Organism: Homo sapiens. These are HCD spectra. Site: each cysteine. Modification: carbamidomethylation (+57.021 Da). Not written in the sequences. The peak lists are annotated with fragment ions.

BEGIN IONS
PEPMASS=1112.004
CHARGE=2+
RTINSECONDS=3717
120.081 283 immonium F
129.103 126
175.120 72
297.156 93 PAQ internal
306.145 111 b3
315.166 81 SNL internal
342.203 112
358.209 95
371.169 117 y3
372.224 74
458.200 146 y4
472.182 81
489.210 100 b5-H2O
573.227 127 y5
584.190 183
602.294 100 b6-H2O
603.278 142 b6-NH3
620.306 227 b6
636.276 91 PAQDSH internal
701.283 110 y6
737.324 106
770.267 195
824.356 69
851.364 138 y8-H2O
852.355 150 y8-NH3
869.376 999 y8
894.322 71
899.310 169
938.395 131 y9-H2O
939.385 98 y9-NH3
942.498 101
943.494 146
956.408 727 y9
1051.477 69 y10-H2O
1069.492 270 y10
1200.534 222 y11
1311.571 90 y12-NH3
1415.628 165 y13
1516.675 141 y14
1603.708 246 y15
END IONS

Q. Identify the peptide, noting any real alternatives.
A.
  SAFSNLSTSQMLSPAQDSHTN: 99%

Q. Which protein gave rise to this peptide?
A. Exocyst complex component 4 (EXOC4, Q96A65), residues 726 to 746.